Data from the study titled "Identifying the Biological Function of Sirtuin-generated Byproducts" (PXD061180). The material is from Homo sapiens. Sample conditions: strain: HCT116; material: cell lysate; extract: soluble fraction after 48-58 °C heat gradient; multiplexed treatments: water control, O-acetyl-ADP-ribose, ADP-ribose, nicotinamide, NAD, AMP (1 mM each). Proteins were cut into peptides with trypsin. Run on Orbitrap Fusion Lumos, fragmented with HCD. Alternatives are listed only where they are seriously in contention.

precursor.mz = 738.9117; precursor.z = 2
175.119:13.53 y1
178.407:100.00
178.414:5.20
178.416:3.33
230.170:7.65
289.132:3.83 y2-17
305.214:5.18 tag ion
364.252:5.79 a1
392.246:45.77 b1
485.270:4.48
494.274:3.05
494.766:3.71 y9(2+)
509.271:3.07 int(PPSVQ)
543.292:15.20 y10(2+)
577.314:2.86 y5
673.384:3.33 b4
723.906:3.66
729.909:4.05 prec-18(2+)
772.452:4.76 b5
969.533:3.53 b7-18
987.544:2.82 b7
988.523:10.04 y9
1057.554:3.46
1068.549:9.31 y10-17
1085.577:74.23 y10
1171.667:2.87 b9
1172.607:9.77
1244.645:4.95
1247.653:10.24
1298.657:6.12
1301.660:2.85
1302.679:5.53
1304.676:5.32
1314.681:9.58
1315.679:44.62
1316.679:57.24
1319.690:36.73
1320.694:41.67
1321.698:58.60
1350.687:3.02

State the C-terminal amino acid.
Arginine, symbol R.

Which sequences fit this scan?
[TMTpro]-SPPSVQSLAMR
Confidence: 0.99

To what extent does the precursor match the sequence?
We calculate m/z 738.9118, so the error is -0.2 ppm.

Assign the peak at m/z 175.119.
The peak at m/z 175.119 is assigned to y1, which represents the last residue (R), charge 1+.